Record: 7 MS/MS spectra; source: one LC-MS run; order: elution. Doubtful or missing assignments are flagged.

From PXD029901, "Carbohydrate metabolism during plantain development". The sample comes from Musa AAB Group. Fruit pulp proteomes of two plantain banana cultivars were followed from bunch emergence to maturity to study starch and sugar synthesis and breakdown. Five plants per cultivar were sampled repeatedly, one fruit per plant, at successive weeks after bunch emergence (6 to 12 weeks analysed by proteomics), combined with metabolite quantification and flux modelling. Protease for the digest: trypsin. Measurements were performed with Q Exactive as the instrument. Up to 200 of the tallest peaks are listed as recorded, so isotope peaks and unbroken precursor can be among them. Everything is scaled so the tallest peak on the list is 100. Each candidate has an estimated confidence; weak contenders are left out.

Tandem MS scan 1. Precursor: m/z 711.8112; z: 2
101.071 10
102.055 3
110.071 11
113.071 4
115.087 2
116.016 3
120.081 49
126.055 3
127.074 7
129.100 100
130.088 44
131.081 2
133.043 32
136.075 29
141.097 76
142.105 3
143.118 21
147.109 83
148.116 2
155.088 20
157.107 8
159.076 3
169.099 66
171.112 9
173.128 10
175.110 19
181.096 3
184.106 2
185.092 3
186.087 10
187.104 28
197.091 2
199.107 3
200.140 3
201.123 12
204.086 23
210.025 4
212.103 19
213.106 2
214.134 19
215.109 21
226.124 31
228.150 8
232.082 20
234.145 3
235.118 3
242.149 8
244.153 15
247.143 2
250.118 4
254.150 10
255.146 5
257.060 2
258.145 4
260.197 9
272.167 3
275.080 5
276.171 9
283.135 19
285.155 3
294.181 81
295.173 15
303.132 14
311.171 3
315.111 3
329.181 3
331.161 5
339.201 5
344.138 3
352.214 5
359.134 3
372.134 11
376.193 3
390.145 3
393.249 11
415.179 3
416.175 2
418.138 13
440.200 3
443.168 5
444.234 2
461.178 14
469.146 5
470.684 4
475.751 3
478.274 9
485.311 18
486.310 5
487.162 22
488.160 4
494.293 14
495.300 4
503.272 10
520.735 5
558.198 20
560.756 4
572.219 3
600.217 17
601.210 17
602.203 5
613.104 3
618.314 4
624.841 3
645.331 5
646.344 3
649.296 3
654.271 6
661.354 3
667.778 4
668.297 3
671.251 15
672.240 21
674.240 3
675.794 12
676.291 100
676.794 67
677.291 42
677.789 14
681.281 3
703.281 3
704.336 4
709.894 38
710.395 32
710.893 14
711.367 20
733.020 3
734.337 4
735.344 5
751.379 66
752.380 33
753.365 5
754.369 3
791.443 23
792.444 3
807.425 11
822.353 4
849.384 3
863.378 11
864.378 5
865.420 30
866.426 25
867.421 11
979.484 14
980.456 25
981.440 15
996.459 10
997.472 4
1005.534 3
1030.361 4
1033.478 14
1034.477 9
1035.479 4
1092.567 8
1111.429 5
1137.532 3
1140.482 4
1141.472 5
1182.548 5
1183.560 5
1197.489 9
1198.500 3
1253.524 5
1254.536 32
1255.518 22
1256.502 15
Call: APGGC[+57.0215]N[+0.9840]NPC[+57.0215]TVFK - high, 98%
Formula: C59H91N17O20S2 | Theoretical neutral mass: 1421.6068 Da | Explained intensity: 46% | Cleavages seen: 10 of 12 | Stretches of unproven order: P8-C9, F12-K13
Assigned peaks: immonium F 120.081; y1-H2O 129.100; y1-NH3 130.088; immonium C(cam) 133.043; b2 169.099; internal PGG 212.103; internal PGG iso1 213.106; a4 255.146; internal GGC[+57.0215] 275.080; y2-H2O 276.171; b4 283.135; y2 294.181; internal NPC[+57.0215] 372.134; y6++ 376.193; y3 393.249; b5 443.168; internal C[+57.0215]N[+0.9840]NP 487.162; internal C[+57.0215]N[+0.9840]NP iso1 488.160; y4 494.293; y4 iso1 495.300; b6 558.198; y12-NH3++ 667.778; b7 672.240; y12++ 676.291; y12++ iso1 676.794; y12++ iso2 677.291; y12++ iso3 677.789; y6 751.379; y6 iso1 752.380; y7 865.420; y7 iso1 866.426; y8 980.456; b10 1030.361; b11-H2O 1111.429; y9 1140.482; y10 1197.489; y10 iso1 1198.500; y11 1254.536

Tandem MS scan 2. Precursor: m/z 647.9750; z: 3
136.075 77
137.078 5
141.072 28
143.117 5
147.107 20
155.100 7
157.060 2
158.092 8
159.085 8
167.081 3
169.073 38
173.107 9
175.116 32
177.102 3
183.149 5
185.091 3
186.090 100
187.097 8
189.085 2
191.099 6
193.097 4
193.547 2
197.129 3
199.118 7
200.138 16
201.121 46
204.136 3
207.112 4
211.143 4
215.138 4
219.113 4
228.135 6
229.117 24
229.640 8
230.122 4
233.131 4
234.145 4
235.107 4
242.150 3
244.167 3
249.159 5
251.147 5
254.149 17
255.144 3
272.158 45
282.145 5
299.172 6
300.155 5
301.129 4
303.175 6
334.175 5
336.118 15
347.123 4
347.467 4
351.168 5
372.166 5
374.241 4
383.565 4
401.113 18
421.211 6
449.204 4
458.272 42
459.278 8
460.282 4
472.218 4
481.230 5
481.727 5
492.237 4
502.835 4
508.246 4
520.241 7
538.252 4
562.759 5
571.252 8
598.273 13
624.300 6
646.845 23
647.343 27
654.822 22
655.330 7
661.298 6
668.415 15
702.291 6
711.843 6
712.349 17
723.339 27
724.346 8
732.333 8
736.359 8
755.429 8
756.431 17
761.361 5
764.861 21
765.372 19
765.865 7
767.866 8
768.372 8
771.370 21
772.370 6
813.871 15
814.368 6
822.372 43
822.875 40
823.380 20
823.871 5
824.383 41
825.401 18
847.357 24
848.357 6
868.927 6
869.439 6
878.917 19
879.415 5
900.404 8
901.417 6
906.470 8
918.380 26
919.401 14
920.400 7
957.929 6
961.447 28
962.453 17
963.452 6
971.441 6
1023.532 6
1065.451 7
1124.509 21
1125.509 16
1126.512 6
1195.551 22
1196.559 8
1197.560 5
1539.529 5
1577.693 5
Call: ANLN[+0.9840]GYLAYHTGQSFER - fairly high, 90%
Formula: C86H124N24O28 | Theoretical neutral mass: 1940.9017 Da | Explained intensity: 44% | Cleavages seen: 12 of 16 | Stretches of unproven order: A1-N2, G12-Q13, S14-E16
Assigned peaks: immonium Y 136.075; immonium Y iso1 137.078; a2 158.092; y1 175.116; b2 186.090; b3-NH3 282.145; b3 299.172; internal GYL 334.175; internal N[+0.9840]GY 336.118; internal AYH 372.166; internal LN[+0.9840]GY 449.204; y8-H2O++ 472.218; y8++ 481.230; y8++ iso1 481.727; y4-H2O 520.241; y4 538.252; y9++ 562.759; y10++ 598.273; y11++ 654.822; y6 723.339; y6 iso1 724.346; y12++ 736.359; y13++ 764.861; y14-NH3++ 813.871; y14-NH3++ iso1 814.368; y14++ 822.372; y14++ iso1 822.875; y14++ iso2 823.380; y7 824.383; y15++ 878.917; y15++ iso1 879.415; y8 961.447; y8 iso1 962.453; y8 iso2 963.452; y9 1124.509; y9 iso1 1125.509; y9 iso2 1126.512; y10 1195.551; y10 iso1 1196.559; y10 iso2 1197.560

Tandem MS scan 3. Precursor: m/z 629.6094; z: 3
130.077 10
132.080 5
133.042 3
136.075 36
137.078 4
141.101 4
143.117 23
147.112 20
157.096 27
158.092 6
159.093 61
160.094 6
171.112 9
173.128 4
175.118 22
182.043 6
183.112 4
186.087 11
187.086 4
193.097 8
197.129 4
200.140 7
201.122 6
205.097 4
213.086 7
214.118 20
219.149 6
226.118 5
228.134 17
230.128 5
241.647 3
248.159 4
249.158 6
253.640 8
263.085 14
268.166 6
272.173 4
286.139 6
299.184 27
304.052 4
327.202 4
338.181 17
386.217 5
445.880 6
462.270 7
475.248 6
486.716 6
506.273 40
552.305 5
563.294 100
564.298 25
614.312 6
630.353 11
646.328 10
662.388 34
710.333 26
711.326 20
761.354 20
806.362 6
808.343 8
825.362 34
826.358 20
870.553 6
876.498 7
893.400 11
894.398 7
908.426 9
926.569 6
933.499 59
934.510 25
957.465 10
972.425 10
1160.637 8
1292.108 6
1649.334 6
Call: VGAWGGN[+0.9840]GGSAFDM[+15.9949]GPAYR - fairly high, 90%
Formula: C82H115N23O27S | Theoretical neutral mass: 1885.8053 Da | Explained intensity: 49% | Cleavages seen: 9 of 18 | Stretches of unproven order: V1-G2, W4-A11, P16-A17
Assigned peaks: immonium Y 136.075; immonium Y iso1 137.078; b2 157.096; y1-NH3 158.092; immonium W 159.093; immonium W iso1 160.094; y1 175.118; a3 200.140; internal GPA 226.118; b3 228.134; y4++ 253.640; y2 338.181; y8++ 486.716; y4 506.273; y5 563.294; y5 iso1 564.298; y6-CH4SO 646.328; y6 710.333; y7-CH4SO 761.354; y7 825.362; y8-CH4SO 908.426; y8 972.425

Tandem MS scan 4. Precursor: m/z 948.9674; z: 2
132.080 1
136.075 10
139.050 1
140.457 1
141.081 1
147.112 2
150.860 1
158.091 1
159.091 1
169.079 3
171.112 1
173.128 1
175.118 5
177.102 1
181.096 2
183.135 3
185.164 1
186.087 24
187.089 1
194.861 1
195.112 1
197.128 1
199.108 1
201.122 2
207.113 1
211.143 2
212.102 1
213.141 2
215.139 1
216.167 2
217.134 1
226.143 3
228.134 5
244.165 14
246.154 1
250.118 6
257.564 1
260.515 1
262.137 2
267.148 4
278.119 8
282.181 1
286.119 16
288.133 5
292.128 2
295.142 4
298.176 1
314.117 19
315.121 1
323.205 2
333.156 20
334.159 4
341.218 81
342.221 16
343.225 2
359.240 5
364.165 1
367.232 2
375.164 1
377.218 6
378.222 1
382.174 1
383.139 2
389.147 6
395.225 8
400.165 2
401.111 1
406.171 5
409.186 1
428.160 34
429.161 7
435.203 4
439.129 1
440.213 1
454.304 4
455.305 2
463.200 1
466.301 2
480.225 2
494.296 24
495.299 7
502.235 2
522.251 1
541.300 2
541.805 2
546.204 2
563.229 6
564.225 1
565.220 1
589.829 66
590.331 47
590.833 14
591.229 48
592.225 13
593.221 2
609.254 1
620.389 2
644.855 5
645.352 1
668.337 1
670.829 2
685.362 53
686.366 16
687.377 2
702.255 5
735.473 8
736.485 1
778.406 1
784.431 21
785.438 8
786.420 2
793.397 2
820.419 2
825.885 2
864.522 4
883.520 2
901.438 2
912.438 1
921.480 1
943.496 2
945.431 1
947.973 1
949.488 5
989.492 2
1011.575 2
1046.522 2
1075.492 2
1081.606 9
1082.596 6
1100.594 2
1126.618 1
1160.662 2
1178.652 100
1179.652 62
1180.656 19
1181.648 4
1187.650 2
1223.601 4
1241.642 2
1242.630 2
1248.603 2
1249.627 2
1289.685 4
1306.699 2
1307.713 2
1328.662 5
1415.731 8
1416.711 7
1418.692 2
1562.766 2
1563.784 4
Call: ANFFSSDDFEPALIPPK selected as M+2 - high, 99%
Formula: C89H127N19O27 | Theoretical neutral mass: 1893.9149 Da | Explained intensity: 20% | Cleavages seen: 14 of 16 | Stretches of unproven order: P11-L13
Assigned peaks: y1 147.112; a2 158.091; b2 186.087; b2 iso1 187.089; y2 244.165; internal PAL 282.181; y3-H2O 323.205; b3 333.156; b3 iso1 334.159; y3 341.218; y3 iso1 342.221; y3 iso2 343.225; internal FFS-H2O 364.165; internal FFS 382.174; internal NFF 409.186; y4 454.304; y4 iso1 455.305; b4-NH3 463.200; b4 480.225; y7 735.473; y8 864.522; y16++ 912.438; y9 1011.575; y10 1126.618; y11 1241.642; y12 1328.662; y14 1562.766

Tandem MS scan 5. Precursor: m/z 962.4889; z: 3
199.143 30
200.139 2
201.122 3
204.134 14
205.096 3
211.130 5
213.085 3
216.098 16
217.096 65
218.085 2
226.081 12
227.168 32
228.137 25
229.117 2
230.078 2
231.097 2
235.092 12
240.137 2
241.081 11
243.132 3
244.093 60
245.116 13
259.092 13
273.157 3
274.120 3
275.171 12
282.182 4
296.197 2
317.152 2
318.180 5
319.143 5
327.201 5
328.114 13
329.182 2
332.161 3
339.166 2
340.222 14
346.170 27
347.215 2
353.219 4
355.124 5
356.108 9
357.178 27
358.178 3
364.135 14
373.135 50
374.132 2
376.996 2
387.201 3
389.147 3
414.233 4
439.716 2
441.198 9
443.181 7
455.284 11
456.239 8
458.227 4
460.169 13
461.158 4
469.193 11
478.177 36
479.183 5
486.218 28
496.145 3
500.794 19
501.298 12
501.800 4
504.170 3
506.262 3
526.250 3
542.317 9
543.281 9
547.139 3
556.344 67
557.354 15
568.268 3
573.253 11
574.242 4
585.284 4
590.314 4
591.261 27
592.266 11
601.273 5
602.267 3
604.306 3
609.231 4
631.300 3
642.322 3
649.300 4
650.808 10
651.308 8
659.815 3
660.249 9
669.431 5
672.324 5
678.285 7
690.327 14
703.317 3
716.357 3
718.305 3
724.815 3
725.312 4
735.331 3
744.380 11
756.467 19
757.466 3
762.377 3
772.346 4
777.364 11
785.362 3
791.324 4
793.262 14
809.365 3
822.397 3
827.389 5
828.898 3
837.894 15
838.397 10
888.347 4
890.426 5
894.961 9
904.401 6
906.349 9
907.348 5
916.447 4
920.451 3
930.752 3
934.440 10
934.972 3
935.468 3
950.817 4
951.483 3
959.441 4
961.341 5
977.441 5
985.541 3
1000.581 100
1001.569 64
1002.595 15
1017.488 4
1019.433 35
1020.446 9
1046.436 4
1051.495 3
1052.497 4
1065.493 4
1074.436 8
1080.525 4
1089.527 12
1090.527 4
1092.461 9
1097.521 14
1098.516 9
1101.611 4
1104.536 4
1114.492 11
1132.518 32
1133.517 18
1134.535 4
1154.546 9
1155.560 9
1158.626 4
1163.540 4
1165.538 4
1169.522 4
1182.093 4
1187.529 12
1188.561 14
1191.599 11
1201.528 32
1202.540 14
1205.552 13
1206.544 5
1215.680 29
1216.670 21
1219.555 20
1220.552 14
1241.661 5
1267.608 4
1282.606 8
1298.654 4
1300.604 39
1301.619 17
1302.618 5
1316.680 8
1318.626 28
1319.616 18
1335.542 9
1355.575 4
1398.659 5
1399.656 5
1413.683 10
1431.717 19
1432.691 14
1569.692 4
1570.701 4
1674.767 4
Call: LGFSTN[+0.9840]NKAYGPFGNTGGTPFSLPIAAGK - low, 45%; alternatively LGFSTNN[+0.9840]KAYGPFGNTGGTPFSLPIAAGK - low, 40%
Assigned peaks under the best match: y2 204.134; internal TGG 216.098; y3 275.171; internal PIA 282.182; b3 318.180; y4-NH3 329.182; internal PFS 332.161; internal PIAA 353.219; b4-H2O 387.201; y10++ 500.794; y10++ iso1 501.298; y10++ iso2 501.800; b5 506.262; y11-H2O++ 542.317; y6 556.344; y7 669.431; b7-NH3 718.305; b7 735.331; y8 756.467; y8 iso1 757.466; b15++ 785.362; y19++ 894.961; b9-H2O 916.447; b19-H2O++ 934.440; y10 1000.581; b21++ 1065.493; b10 1097.521; b10 iso1 1098.516; b11 1154.546; y24-NH3++ 1182.093; y13 1215.680; b13 1398.659; b13 iso1 1399.656

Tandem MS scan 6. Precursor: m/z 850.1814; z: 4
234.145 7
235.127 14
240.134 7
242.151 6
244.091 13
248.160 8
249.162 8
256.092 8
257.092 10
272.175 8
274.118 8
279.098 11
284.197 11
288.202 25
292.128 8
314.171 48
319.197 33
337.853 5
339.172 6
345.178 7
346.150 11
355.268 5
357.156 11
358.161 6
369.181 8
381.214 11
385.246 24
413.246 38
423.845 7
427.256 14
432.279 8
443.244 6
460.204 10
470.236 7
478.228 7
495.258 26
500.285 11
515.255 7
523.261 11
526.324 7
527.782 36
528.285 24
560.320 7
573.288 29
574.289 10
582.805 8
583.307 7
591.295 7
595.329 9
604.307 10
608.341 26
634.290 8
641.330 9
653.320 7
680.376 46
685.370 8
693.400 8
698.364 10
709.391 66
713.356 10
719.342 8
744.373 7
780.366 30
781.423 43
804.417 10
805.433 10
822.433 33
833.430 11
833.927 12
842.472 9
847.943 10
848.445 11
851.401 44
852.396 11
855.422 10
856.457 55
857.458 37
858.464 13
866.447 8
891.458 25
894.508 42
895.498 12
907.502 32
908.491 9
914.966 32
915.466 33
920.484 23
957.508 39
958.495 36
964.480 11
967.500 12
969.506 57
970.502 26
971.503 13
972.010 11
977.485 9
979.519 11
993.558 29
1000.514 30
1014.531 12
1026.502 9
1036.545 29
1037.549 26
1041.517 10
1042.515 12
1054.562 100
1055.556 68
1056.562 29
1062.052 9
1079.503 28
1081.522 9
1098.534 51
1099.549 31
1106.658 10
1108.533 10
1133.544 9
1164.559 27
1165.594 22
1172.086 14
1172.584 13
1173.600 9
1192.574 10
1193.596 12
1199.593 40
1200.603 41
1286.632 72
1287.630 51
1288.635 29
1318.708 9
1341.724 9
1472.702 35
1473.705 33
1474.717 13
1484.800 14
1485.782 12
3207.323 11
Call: SKEDLPEELIFHINYLGTDQPTFTLNFSK selected as M+1 - fairly high, 90%
Formula: C156H234N36O49 | Theoretical neutral mass: 3395.6925 Da | Explained intensity: 29% | Cleavages seen: 14 of 28 | Stretches of unproven order: S1-E3, P6-L9, I10-N14, L16-Q20, S28-K29
Assigned peaks: y2 234.145; b3 345.178; internal EDL 358.161; y3 381.214; b4 460.204; y4-NH3 478.228; y4 495.258; y9++ 527.782; y9++ iso1 528.285; b5 573.288; b5 iso1 574.289; y10-H2O++ 582.805; y10-H2O++ iso1 583.307; y5 608.341; b6-NH3 653.320; y6 709.391; b14++ 833.430; b14++ iso1 833.927; y7 856.457; y7 iso1 857.458; y7 iso2 858.464; y15++ 866.447; b15++ 914.966; b15++ iso1 915.466; y8 957.508; y9-H2O 1036.545; y9-H2O iso1 1037.549; b9 1041.517; b9 iso1 1042.515; y9 1054.562; y10-NH3 1165.594; b20++ 1172.086; b20++ iso1 1172.584

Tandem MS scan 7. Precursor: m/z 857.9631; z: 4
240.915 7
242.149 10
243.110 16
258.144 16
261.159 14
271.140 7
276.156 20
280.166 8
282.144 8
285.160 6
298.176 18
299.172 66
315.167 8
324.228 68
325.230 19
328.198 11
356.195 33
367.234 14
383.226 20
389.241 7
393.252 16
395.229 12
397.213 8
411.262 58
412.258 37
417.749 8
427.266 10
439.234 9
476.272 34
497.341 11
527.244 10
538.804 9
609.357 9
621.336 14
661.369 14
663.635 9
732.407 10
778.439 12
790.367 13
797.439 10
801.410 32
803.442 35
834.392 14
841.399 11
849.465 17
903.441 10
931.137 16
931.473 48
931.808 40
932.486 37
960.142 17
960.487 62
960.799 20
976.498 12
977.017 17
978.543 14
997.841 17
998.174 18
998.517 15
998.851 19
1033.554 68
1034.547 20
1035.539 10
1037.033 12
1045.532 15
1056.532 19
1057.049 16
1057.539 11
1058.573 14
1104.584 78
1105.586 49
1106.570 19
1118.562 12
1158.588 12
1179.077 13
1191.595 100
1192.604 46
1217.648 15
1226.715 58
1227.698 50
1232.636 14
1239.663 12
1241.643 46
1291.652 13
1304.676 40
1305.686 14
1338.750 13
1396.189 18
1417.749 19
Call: LLPIISPLTEFDHPEKGDALHAMELALSIEK selected as M+1 - fairly high, 90%
Formula: C156H251N37O47S | Theoretical neutral mass: 3426.8109 Da | Explained intensity: 38% | Cleavages seen: 11 of 30 | Stretches of unproven order: L1-P3, P7-H13, P14-L20, M23-L27, E30-K31
Assigned peaks: y2-H2O 258.144; y2 276.156; internal ISP-H2O 280.166; internal ISP 298.176; internal EKG 315.167; b3 324.228; b3 iso1 325.230; y3 389.241; internal PIIS 411.262; y4 476.272; internal PEKGD 527.244; y11++ 621.336; b14-H2O++ 778.439; y25+++ 931.137; y25+++ iso1 931.473; y25+++ iso2 931.808; y26+++ 960.142; y18++ 976.498; y27+++ 997.841; y27+++ iso1 998.174; y27+++ iso2 998.517; y27+++ iso3 998.851; y9 1033.554; y10 1104.584; y10 iso1 1105.586; y11 1241.643; y25++ 1396.189